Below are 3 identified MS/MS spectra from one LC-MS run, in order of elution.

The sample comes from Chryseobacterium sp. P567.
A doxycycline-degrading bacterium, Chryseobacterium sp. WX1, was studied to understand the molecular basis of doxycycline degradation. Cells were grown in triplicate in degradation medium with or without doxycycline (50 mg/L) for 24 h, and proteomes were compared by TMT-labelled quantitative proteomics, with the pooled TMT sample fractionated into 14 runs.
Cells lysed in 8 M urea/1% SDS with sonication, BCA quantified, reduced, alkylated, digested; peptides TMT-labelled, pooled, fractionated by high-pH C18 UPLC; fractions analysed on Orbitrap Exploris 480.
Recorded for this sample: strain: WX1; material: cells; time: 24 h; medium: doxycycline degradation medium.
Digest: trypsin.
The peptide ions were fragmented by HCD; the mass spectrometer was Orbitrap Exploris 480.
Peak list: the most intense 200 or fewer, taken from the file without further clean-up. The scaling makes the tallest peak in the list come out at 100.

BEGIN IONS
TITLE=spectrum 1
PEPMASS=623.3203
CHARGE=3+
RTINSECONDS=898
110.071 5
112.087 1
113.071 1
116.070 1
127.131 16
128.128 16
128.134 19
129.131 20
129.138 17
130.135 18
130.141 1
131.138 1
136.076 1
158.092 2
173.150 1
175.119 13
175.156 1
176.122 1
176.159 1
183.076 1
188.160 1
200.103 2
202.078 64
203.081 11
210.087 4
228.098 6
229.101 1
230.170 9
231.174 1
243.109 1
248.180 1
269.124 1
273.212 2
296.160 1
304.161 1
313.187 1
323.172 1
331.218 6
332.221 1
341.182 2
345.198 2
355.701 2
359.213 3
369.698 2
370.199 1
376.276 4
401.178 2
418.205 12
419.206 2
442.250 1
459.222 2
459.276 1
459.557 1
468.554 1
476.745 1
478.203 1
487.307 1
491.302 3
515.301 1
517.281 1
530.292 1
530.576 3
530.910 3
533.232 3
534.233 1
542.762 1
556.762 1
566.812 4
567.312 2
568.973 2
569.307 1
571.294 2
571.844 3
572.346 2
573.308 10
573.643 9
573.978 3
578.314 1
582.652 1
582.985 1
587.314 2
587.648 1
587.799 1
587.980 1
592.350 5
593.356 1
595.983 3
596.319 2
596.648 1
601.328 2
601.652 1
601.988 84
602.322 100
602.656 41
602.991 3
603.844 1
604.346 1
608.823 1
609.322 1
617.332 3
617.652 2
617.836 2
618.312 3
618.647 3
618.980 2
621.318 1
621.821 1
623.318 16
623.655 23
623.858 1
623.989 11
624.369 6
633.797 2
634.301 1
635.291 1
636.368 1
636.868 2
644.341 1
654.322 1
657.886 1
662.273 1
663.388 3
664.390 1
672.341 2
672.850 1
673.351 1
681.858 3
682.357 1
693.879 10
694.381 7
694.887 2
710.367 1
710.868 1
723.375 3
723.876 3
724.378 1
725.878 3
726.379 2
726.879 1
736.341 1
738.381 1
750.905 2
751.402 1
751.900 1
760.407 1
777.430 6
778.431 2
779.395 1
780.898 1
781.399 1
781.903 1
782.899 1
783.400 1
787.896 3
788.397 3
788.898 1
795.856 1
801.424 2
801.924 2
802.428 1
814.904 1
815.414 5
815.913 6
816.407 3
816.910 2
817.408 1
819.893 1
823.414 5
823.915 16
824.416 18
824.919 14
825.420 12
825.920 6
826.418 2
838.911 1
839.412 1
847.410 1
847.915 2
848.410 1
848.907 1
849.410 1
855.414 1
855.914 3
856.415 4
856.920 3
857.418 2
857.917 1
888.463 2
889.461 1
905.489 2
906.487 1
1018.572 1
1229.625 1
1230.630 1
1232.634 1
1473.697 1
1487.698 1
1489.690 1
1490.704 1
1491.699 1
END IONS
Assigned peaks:
| m/z | ion |
|---|---|
| 175.119 | y1 |
| 304.161 | y2 |
| 418.205 | y3 |
| 533.232 | y4 |
| 662.273 | y5 |
| 566.812 | y7++ |
| 617.332 | y8++ |
| 681.858 | y9++ |
| 359.213 | b1 |
| 635.291 | b3 |
| 736.341 | b4 |
| 603.844 | b6++ |
| 725.878 | b8++ |
| 782.899 | b9++ |
| 158.092 | y1-NH3 |
| 401.178 | y3-NH3 |
| 608.823 | y8-NH3++ |
| 442.250 | b2-CH4SO |
| 571.294 | b3-CH4SO |
| 672.341 | b4-CH4SO |
| 838.911 | b10-NH3++ |
| 331.218 | a1 |
| 601.988 | prec-CH4SO+++ |
| 623.318 | prec+++ |
| 112.087 | imm. R-NH3 |
| 230.170 | cleaved tag |
| 127.131 | reporter |
| 128.128 | reporter |
| 128.134 | reporter |
| 129.131 | reporter |
| 129.138 | reporter |
| 130.135 | reporter |
| 130.141 | reporter |
| 131.138 | reporter |
| 176.122 | y1 M+1 |
| 231.174 | cleaved tag M+1 |
| 332.221 | a1 M+1 |
| 419.206 | y3 M+1 |
| 534.233 | y4 M+1 |
| 567.312 | y7++ M+1 |
| 602.322 | prec-CH4SO+++ M+1 |
| 602.656 | prec-CH4SO+++ M+2 |
| 602.991 | prec-CH4SO+++ M+3 |
| 604.346 | b6++ M+1 |
| 609.322 | y8-NH3++ M+1 |
| 617.836 | y8++ M+1 |
| 623.655 | prec+++ M+1 |
| 623.989 | prec+++ M+2 |
| 682.357 | y9++ M+1 |
| 726.379 | b8++ M+1 |
| 726.879 | b8++ M+2 |
| 783.400 | b9++ M+1 |
| 839.412 | b10-NH3++ M+1 |
Ranking: {"[+229.1629]-EM[+15.9949]ETLK[+229.1629]EDNER": "probable"}
Modifications: a TMT 6/10/11-plex tag on the N-terminus, oxidation on M2 and a TMT 6/10/11-plex tag on K6
Measured neutral mass: 1866.939 Da

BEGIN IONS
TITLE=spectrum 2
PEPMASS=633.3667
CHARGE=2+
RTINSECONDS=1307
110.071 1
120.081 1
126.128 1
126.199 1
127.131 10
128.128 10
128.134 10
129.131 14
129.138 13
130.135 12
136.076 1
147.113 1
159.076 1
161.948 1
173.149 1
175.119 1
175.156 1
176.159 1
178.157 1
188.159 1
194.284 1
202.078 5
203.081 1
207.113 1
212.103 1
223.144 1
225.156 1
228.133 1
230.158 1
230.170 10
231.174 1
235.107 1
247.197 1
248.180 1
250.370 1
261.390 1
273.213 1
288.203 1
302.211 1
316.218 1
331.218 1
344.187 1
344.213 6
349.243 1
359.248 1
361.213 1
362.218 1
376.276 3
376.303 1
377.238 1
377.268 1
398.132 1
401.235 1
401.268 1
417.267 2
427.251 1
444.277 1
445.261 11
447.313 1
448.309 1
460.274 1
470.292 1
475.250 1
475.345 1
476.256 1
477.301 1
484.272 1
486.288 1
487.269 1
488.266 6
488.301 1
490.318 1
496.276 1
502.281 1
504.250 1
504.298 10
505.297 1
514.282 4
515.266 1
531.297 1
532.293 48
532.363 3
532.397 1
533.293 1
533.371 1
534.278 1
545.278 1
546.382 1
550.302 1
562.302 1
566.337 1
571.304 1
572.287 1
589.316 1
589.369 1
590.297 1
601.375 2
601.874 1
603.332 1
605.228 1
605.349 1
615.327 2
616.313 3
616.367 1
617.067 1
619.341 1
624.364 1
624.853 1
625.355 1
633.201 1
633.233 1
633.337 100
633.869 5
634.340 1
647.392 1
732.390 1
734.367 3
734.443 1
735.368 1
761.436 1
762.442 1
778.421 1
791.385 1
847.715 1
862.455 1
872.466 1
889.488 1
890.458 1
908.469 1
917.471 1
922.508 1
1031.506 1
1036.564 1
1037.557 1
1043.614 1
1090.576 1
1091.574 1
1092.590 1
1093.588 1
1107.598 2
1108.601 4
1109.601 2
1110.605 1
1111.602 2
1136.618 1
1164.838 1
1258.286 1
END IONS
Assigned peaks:
| m/z | ion |
|---|---|
| 376.276 | y1 |
| 475.345 | y2 |
| 532.363 | y3 |
| 647.392 | y4 |
| 761.436 | y5 |
| 889.488 | y6 |
| 377.238 | b1 |
| 619.341 | b3 |
| 734.367 | b4 |
| 791.385 | b5 |
| 890.458 | b6 |
| 359.248 | y1-NH3 |
| 872.466 | y6-NH3 |
| 488.266 | b2-NH3 |
| 349.243 | a1 |
| 477.301 | a2 |
| 624.364 | prec-H2O++ |
| 624.853 | prec-NH3++ |
| 120.081 | imm. F |
| 230.170 | cleaved tag |
| 126.128 | reporter |
| 127.131 | reporter |
| 128.128 | reporter |
| 128.134 | reporter |
| 129.131 | reporter |
| 129.138 | reporter |
| 130.135 | reporter |
| 231.174 | cleaved tag M+1 |
| 533.371 | y3 M+1 |
| 625.355 | prec-NH3++ M+1 |
| 735.368 | b4 M+1 |
| 762.442 | y5 M+1 |
Ranking: {"[+229.1629]-FQNDGVK[+229.1629]": "probable"}
Modifications: a TMT 6/10/11-plex tag on the N-terminus and a TMT 6/10/11-plex tag on K7
Measured neutral mass: 1264.719 Da

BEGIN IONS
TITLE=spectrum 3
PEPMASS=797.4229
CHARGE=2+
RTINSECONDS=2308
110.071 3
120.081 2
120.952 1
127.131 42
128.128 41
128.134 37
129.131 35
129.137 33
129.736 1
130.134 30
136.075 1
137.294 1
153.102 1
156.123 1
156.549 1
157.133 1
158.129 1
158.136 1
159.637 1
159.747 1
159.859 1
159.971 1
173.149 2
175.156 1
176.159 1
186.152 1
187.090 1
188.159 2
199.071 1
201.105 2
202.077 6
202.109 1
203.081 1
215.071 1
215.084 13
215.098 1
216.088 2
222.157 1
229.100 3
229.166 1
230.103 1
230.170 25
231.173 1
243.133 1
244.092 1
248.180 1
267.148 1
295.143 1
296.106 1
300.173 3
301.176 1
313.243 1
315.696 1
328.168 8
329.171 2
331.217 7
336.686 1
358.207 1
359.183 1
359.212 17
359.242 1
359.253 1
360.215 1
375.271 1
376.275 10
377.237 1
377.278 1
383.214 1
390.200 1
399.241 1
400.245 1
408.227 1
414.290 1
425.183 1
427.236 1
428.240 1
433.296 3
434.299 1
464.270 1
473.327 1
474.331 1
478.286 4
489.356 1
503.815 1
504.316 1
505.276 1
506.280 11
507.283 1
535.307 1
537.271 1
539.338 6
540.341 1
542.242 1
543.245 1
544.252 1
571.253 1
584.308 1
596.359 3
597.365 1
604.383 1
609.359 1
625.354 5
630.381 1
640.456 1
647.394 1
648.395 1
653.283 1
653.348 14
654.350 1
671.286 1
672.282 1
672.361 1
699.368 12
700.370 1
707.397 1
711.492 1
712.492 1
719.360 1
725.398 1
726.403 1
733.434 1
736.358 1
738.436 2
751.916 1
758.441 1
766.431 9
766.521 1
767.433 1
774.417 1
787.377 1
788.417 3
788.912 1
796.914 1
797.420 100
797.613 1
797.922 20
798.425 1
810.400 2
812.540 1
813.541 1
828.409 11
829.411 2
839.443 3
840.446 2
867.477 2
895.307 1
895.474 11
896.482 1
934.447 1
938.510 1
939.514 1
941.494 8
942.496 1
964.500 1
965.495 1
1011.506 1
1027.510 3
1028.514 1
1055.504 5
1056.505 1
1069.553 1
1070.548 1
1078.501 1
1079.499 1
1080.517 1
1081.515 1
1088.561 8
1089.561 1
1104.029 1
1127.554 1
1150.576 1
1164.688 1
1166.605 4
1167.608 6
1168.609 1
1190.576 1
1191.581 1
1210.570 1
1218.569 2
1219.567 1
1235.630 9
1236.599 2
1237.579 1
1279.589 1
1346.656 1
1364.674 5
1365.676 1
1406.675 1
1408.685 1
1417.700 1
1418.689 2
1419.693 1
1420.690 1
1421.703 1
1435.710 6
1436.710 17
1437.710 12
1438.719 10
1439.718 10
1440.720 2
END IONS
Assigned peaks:
| m/z | ion |
|---|---|
| 376.275 | y1 |
| 539.338 | y2 |
| 699.368 | y3 |
| 828.409 | y4 |
| 941.494 | y5 |
| 1088.561 | y6 |
| 1235.630 | y7 |
| 359.212 | b1 |
| 506.280 | b2 |
| 653.348 | b3 |
| 766.431 | b4 |
| 895.474 | b5 |
| 1055.504 | b6 |
| 1218.569 | b7 |
| 810.400 | y4-H2O |
| 1070.548 | y6-H2O |
| 331.217 | a1 |
| 478.286 | a2 |
| 625.354 | a3 |
| 738.436 | a4 |
| 867.477 | a5 |
| 1027.510 | a6 |
| 1190.576 | a7 |
| 788.417 | prec-H2O++ |
| 797.420 | prec++ |
| 243.133 | LE internal |
| 267.148 | FF-CO internal |
| 295.143 | FF internal |
| 390.200 | FLE internal |
| 408.227 | FFL internal |
| 537.271 | FFLE internal |
| 120.081 | imm. F |
| 136.075 | imm. Y |
| 230.170 | cleaved tag |
| 127.131 | reporter |
| 128.128 | reporter |
| 128.134 | reporter |
| 129.131 | reporter |
| 129.137 | reporter |
| 130.134 | reporter |
| 231.173 | cleaved tag M+1 |
| 360.215 | b1 M+1 |
| 377.278 | y1 M+1 |
| 507.283 | b2 M+1 |
| 540.341 | y2 M+1 |
| 654.350 | b3 M+1 |
| 700.370 | y3 M+1 |
| 767.433 | b4 M+1 |
| 788.912 | prec-H2O++ M+1 |
| 797.922 | prec++ M+1 |
| 798.425 | prec++ M+2 |
| 829.411 | y4 M+1 |
| 896.482 | b5 M+1 |
| 942.496 | y5 M+1 |
| 1028.514 | a6 M+1 |
| 1056.505 | b6 M+1 |
| 1089.561 | y6 M+1 |
| 1191.581 | a7 M+1 |
| 1219.567 | b7 M+1 |
Ranking: {"[+229.1629]-EFFLEC[+57.0215]YK[+229.1629]": "secure"}
Modifications: a TMT 6/10/11-plex tag on the N-terminus, carbamidomethylation on C6 and a TMT 6/10/11-plex tag on K8
Measured neutral mass: 1592.831 Da